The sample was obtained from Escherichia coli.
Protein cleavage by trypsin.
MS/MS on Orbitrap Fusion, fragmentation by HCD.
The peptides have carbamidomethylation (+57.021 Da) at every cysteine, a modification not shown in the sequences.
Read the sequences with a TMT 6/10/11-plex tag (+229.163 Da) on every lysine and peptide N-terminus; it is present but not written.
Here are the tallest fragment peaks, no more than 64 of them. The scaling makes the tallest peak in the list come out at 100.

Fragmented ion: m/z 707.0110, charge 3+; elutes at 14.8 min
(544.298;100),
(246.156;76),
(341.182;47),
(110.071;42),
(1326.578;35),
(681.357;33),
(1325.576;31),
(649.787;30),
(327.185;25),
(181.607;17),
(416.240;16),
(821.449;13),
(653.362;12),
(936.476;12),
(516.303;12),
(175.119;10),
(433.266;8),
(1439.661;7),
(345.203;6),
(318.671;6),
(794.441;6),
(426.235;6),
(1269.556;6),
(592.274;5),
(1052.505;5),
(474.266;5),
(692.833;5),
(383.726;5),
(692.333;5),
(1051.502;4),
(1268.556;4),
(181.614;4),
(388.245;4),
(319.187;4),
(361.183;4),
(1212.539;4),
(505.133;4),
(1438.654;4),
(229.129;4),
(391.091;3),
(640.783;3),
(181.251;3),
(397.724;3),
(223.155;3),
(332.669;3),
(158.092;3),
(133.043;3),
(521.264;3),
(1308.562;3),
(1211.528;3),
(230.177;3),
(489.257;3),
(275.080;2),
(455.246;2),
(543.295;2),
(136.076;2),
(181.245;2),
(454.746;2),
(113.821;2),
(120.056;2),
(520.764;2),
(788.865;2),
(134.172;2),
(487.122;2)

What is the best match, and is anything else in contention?
DAQHIGGCDDLYALDAR
Match confidence: 99%
Other contenders: none in contention

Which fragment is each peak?
175.119 y1 | 246.156 y2 | 361.183 y3 | 474.266 y4 | 821.449 y7 | 936.476 y8 | 1051.502 y9 | 1211.528 y10 | 1268.556 y11 | 1325.576 y12 | 1438.654 y13 | 345.203 b1 | 416.240 b2 | 544.298 b3 | 681.357 b4 | 341.182 b4(2+) | 794.441 b5 | 397.724 b5(2+) | 426.235 b6(2+) | 454.746 b7(2+) | 592.274 b9(2+) | 649.787 b10(2+) | 158.092 y1-NH3 | 229.129 y2-NH3 | 1308.562 y12-NH3 | 332.669 b4-NH3(2+) | 640.783 b10-H2O(2+) | 388.245 a2 | 516.303 a3 | 653.362 a4 | 275.080 int. GGC | 391.091 int. CDD | 110.071 imm. H | 133.043 imm. C(cam) | 136.076 imm. Y | 455.246 b7(2+) iso1 | 1052.505 y9 iso1 | 1212.539 y10 iso1 | 1269.556 y11 iso1 | 1326.578 y12 iso1

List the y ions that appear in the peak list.
y1, y2, y3, y4, y7, y8, y9, y10, y11, y12 and y13.

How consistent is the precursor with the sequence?
Calculated m/z 707.0074 implies an error of +5.1 ppm.

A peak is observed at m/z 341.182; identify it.
The ion b4(2+) accounts for m/z 341.182: the first 4 residues (DAQH), charge 2+.

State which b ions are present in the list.
b1, b2, b3, b4, b5, b6, b7, b9 and b10.